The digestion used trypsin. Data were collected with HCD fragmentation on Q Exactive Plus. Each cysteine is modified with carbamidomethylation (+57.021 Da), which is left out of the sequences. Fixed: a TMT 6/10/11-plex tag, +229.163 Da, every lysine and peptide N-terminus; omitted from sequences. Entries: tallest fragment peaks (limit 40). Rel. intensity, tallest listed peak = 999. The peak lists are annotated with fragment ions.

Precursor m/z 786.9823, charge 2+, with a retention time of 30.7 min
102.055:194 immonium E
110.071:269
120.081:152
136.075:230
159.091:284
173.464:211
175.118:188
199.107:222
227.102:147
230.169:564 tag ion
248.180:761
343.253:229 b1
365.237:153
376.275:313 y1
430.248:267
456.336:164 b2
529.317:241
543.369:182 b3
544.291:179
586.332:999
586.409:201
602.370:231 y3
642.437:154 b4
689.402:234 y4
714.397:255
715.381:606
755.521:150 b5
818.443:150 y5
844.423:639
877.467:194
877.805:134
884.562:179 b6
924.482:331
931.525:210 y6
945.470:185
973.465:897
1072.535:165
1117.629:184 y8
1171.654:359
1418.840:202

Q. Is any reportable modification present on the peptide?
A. No, none.

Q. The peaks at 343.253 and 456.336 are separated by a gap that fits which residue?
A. Peak-to-peak difference 113.083; matches leucine or isoleucine (L/I), residue mass 113.084.

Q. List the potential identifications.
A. LLSVLESPEK, almost certain

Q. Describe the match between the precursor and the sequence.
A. Theoretical m/z 786.9843; mass error -2.5 ppm.